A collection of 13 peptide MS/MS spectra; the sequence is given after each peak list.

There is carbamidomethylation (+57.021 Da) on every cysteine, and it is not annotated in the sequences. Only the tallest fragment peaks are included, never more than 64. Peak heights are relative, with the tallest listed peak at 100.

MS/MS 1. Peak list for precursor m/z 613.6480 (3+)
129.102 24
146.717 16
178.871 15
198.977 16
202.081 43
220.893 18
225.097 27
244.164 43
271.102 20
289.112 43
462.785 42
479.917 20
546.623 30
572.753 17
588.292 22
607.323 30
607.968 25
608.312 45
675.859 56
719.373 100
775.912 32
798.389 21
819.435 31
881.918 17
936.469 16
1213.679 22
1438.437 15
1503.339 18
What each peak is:
244.164  y2+ +PK
462.785  y8++
607.323  y11++ +SSD
675.859  y12++ +H
719.373  y13++ +S
775.912  y14++ +I
819.435  y15++ +S
546.623  y15+++
202.081  b2+ +SN
289.112  b3+ +S
798.389  b15++
129.102  y1-H2O+
271.102  b3-H2O+
607.968  p-NH3+++
225.097  int(SH)
Match: SNSISHSSDVIRPSQPK, probability 0.90
Modifications: none; Monoisotopic mass: 1837.9282 Da; Backbone bonds with an ion: 7 of 16; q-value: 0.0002; Order not shown by the fragments: S1-N2, S7-D9, V10-Q15, P16-K17

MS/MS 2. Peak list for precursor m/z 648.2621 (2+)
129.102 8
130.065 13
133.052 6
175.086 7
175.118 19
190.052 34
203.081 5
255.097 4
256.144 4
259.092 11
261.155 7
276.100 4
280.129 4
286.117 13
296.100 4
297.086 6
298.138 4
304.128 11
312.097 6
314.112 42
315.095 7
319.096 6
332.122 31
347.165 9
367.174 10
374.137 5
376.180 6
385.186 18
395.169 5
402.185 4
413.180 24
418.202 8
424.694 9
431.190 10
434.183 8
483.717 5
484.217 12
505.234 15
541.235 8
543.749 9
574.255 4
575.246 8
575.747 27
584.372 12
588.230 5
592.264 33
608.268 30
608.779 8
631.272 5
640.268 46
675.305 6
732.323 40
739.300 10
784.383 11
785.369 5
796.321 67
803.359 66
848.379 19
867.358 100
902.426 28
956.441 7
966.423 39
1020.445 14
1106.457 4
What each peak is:
261.155  y2+ +NK
376.180  y3+ +D
848.379  y7+
424.694  y7++
1106.457  y9+ +EE
190.052  b1+ +[Acetyl]-M[Oxidation]
319.096  b2+ +E
129.102  y1-H2O+
784.383  y7-CH4SO+
255.097  b2-CH4SO+
Match: [Acetyl]-M[Oxidation]EEPM[Oxidation]EVDNK, probability 0.90
Modifications: acetylation on the N-terminus, oxidation on M1 and oxidation on M5; Monoisotopic mass: 1294.5057 Da; Backbone bonds with an ion: 5 of 9; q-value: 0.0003; Order not shown by the fragments: P4-V7, N9-K10

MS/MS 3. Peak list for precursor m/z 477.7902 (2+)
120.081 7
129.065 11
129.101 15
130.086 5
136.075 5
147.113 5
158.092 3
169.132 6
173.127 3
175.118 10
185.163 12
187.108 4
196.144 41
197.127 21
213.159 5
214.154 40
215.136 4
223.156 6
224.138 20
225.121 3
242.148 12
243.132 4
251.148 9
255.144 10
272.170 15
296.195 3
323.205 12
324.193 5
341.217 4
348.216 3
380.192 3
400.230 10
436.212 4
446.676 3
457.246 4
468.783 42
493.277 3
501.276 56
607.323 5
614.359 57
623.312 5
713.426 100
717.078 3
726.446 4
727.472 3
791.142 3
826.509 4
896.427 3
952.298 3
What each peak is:
175.118  y1+ +R
272.170  y2+ +P
400.230  y3+ +Q
501.276  y4+ +T
614.359  y5+ +I
713.426  y6+ +V
826.509  y7+ +I
242.148  b2+ +QI
341.217  b3+ +V
158.092  y1-NH3+
255.144  y2-NH3+
224.138  b2-H2O+
225.121  b2-NH3+
323.205  b3-H2O+
324.193  b3-NH3+
214.154  a2+
468.783  p-H2O++
185.163  int(IV-CO)
197.127  int(IT-H2O)
213.159  int(IV)
215.136  int(IT)
Match: QIVITQPR, probability 0.99
Modifications: none; Monoisotopic mass: 953.5658 Da; Backbone bonds with an ion: 7 of 7; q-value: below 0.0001; Order not shown by the fragments: none

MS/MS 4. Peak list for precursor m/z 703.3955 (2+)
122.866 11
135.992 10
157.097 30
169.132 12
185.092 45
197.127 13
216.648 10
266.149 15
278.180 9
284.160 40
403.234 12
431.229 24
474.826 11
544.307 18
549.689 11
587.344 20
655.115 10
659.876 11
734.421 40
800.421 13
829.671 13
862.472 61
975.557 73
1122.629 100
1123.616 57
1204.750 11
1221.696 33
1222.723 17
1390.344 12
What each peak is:
587.344  y5+
734.421  y6+ +F
862.472  y7+ +Q
975.557  y8+ +L
1122.629  y9+ +F
1221.696  y10+ +V
659.876  y11++ +P
185.092  b2+ +SP
284.160  b3+ +V
431.229  b4+ +F
544.307  b5+ +L
266.149  b3-H2O+
157.097  a2+
403.234  a4+
169.132  int(PV-CO)
197.127  int(PV)
Match: SPVFLQFLEAVR, probability 0.99
Modifications: none; Monoisotopic mass: 1404.7765 Da; Backbone bonds with an ion: 7 of 11; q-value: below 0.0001; Order not shown by the fragments: L8-R12

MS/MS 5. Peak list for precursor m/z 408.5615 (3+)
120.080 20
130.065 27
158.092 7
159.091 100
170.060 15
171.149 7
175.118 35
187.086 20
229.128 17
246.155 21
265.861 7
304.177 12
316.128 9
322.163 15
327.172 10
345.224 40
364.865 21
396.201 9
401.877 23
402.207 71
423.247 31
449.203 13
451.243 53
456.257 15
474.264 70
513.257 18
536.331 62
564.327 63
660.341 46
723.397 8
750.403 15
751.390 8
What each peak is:
175.118  y1+ +R
246.155  y2+ +A
345.224  y3+ +V
474.264  y4+ +E
660.341  y5+ +W
304.177  b2+ +RF
451.243  b3+ +F
564.327  b4+ +I
750.403  b5+ +W
158.092  y1-NH3+
229.128  y2-NH3+
456.257  y4-H2O+
322.163  y5-NH3++
423.247  a3+
536.331  a4+
316.128  int(WE)
120.080  Imm-F
159.091  Imm-W
Match: RFFIWEVAR, probability 0.99
Modifications: none; Monoisotopic mass: 1222.6611 Da; Backbone bonds with an ion: 7 of 8; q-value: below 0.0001; Order not shown by the fragments: R1-F2

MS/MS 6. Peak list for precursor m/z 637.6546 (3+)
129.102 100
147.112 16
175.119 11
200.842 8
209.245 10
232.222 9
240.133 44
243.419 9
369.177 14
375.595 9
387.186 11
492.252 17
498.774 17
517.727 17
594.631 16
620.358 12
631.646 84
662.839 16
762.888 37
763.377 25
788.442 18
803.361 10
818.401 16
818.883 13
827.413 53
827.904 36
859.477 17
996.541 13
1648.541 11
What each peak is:
147.112  y1+ +K
788.442  y7+
859.477  y8+ +A
996.541  y9+ +H
498.774  y9++
662.839  y12++ +EAQ
762.888  y14++ +AE
827.413  y15++ +E
387.186  b3+ +EKE
818.883  b15++
129.102  y1-H2O+
818.401  y15-H2O++
240.133  b2-H2O+
369.177  b3-H2O+
517.727  b9-H2O++
631.646  p-H2O+++
Match: EKEAEEAQHAALEEAKK, probability 0.99
Modifications: none; Monoisotopic mass: 1909.9381 Da; Backbone bonds with an ion: 8 of 16; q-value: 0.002; Order not shown by the fragments: E1-K2, A4-E5, E6-Q8, A11-A15

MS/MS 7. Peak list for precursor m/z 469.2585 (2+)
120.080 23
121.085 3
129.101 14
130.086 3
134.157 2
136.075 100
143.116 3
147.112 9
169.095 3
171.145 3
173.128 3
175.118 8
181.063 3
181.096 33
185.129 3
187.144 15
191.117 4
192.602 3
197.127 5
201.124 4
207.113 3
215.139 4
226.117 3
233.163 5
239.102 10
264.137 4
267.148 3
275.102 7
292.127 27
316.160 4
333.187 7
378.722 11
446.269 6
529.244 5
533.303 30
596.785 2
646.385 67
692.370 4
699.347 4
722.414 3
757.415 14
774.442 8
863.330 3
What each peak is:
175.118  y1+ +R
333.187  y3+ +TG
446.269  y4+ +L
533.303  y5+ +S
646.385  y6+ +L
774.442  y7+ +Q
292.127  b2+ +YQ
316.160  y3-NH3+
757.415  y7-NH3+
378.722  y7-H2O++
275.102  b2-NH3+
173.128  int(LS-CO)
187.144  int(LT-CO)
197.127  int(LT-H2O)
201.124  int(LS)
215.139  int(LT)
136.075  Imm-Y
Match: YQLSLTGR, probability 0.99
Modifications: none; Monoisotopic mass: 936.5029 Da; Backbone bonds with an ion: 6 of 7; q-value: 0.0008; Order not shown by the fragments: T6-G7

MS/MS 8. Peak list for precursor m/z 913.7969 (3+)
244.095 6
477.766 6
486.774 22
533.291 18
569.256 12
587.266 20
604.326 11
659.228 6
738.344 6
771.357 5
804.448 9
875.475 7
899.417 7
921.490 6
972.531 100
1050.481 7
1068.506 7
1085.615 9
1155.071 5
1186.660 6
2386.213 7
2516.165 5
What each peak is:
533.291  y5+
604.326  y6+ +A
804.448  y8+ +TV
875.475  y9+ +A
972.531  y10+ +P
486.774  y10++
1085.615  y11+ +L
1186.660  y12+ +T
587.266  b5+
771.357  b7+ +PS
899.417  b8+ +Q
477.766  y10-H2O++
569.256  b5-H2O+
Match: EIDQTPSQGPGPSTSATLPATVAPTSTK, probability 0.90
Modifications: none; Monoisotopic mass: 2738.3610 Da; Backbone bonds with an ion: 10 of 27; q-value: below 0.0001; Order not shown by the fragments: E1-T5, P6-S7, G9-A16, T21-V22, P24-K28

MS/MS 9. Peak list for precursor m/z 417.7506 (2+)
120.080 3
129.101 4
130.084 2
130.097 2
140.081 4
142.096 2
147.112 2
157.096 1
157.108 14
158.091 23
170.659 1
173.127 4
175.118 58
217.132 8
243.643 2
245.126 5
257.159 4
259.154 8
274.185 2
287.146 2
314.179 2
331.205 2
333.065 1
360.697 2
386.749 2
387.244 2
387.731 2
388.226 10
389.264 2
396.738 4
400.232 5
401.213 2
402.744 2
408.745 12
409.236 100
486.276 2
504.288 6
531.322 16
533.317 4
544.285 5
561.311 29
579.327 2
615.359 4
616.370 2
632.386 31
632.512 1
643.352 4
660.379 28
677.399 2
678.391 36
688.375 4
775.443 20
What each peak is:
175.118  y1+ +R
274.185  y2+ +V
331.205  y3+ +G
531.322  y5+ +LS
678.391  y6+ +F
504.288  b4+
561.311  b5+ +G
660.379  b6+ +V
157.108  y1-H2O+
158.091  y1-NH3+
257.159  y2-NH3+
314.179  y3-NH3+
401.213  y4-NH3+
287.146  b2-NH3+
400.232  b3-NH3+
486.276  b4-H2O+
243.643  b4-H2O++
544.285  b5-NH3+
643.352  b6-NH3+
389.264  a3+
533.317  a5+
632.386  a6+
408.745  p-H2O++
409.236  p-NH3++
129.101  int(GV-CO)
157.096  int(GV)
120.080  Imm-F
Match: RFLSGVR, probability 0.99
Modifications: none; Monoisotopic mass: 833.4872 Da; Backbone bonds with an ion: 5 of 6; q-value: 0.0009; Order not shown by the fragments: L3-S4

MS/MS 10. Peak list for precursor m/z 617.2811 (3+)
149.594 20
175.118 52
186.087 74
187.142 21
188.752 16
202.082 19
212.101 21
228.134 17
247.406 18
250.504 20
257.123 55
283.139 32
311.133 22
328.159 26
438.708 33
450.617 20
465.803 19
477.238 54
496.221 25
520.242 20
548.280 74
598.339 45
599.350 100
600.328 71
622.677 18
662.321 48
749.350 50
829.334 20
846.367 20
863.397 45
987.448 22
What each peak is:
175.118  y1+ +R
477.238  y4+ +SNT
548.280  y5+ +A
662.321  y6+ +N
749.350  y7+ +S
863.397  y8+ +N
186.087  b2+ +AN
257.123  b3+ +A
328.159  b4+ +A
987.448  b10+
846.367  y8-NH3+
311.133  b4-NH3+
202.082  int(NS)
228.134  int(LN)
Match: ANAALNSDTENSNASNTR, probability 0.99
Modifications: none; Monoisotopic mass: 1848.8198 Da; Backbone bonds with an ion: 9 of 17; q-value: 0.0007; Order not shown by the fragments: A1-N2, L5-E10, S15-T17

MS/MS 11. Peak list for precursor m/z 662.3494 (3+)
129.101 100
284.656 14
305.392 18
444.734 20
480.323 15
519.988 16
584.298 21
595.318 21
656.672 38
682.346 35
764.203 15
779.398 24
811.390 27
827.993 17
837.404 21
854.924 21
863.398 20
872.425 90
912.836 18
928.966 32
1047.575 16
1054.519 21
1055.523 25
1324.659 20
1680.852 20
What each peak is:
595.318  y5+
682.346  y6+ +S
811.390  y7+ +E
1054.519  y9+ +DK
584.298  y10++ +L
779.398  y14++
872.425  y16++ +AD
928.966  y17++ +I
656.672  p-NH3+++
1055.523  y9+ 13C
Match: KIADSFGVLDKESGLSYR, probability 0.90
Modifications: none; Monoisotopic mass: 1984.0266 Da; Backbone bonds with an ion: 8 of 17; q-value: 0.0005; Order not shown by the fragments: A3-D4, S5-V8, D10-K11, G14-R18

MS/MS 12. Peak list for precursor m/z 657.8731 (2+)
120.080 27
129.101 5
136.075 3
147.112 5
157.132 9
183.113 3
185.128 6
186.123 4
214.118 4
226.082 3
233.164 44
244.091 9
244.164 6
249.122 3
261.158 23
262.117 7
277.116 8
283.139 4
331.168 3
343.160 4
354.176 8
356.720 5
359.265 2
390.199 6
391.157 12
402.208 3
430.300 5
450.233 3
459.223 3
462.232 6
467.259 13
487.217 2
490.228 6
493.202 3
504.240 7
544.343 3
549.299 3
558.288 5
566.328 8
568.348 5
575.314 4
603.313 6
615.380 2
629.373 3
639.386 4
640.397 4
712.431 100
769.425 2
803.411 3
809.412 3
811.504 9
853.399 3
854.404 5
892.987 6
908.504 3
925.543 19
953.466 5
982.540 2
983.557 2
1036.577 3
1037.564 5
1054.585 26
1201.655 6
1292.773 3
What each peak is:
147.112  y1+ +K
359.265  y3+ +LV
430.300  y4+ +A
544.343  y5+ +N
615.380  y6+ +A
712.431  y7+ +P
356.720  y7++
811.504  y8+ +V
925.543  y9+ +N
1054.585  y10+ +E
1201.655  y11+ +F
261.158  b2+ +IF
390.199  b3+ +E
504.240  b4+ +N
603.313  b5+ +V
129.101  y1-H2O+
1036.577  y10-H2O+
1037.564  y10-NH3+
487.217  b4-NH3+
233.164  a2+
575.314  a5+
157.132  int(AL-CO)
185.128  int(AL)
186.123  int(NV-CO)
214.118  int(NV)
226.082  int(EN-H2O)
244.091  int(EN)
249.122  int(FE-CO)
277.116  int(FE)
283.139  int(PAN)
343.160  int(ENV)
354.176  int(PANA)
391.157  int(FEN)
467.259  int(PANAL)
490.228  int(FENV)
566.328  int(PANALV)
120.080  Imm-F
Match: IFENVPANALVK, probability 0.99
Modifications: none; Monoisotopic mass: 1313.7343 Da; Backbone bonds with an ion: 10 of 11; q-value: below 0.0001; Order not shown by the fragments: L10-V11

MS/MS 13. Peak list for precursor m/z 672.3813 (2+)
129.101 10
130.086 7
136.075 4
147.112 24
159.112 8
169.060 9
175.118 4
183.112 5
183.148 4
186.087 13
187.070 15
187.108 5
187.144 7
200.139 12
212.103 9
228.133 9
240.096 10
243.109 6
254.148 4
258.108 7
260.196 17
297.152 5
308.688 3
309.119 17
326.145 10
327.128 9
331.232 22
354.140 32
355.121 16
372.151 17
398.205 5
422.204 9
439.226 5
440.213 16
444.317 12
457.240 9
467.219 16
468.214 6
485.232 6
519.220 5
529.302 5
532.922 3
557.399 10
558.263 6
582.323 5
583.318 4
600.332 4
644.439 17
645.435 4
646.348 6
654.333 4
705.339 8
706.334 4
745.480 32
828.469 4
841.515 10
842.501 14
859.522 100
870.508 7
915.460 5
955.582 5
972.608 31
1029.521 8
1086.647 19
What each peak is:
147.112  y1+ +K
260.196  y2+ +L
331.232  y3+ +A
444.317  y4+ +L
557.399  y5+ +L
644.439  y6+ +S
745.480  y7+ +T
859.522  y8+ +N
972.608  y9+ +I
1086.647  y10+ +N
187.070  b2+ +EG
258.108  b3+ +A
372.151  b4+ +N
485.232  b5+ +I
129.101  y1-H2O+
130.086  y1-NH3+
841.515  y8-H2O+
842.501  y8-NH3+
955.582  y9-NH3+
169.060  b2-H2O+
240.096  b3-H2O+
354.140  b4-H2O+
355.121  b4-NH3+
467.219  b5-H2O+
468.214  b5-NH3+
457.240  a5+
186.087  int(AN)
200.139  int(NI-CO)
228.133  int(NI)
243.109  int(GAN)
Match: EGANINTSLLALK, probability 0.99
Modifications: none; Monoisotopic mass: 1342.7456 Da; Backbone bonds with an ion: 11 of 12; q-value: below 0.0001; Order not shown by the fragments: E1-G2

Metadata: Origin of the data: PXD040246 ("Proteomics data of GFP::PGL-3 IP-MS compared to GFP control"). The sample analysed here came from Caenorhabditis elegans. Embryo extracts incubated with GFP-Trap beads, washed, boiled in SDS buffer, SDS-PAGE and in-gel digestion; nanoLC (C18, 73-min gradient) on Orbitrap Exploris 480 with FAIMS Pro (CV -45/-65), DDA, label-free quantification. Conditions of this sample: material: embryos; treatment: heat stress (26 °C); extract: GFP-Trap immunoprecipitation. The enzyme used for digestion was trypsin. Run on Orbitrap Exploris 480, fragmented with HCD.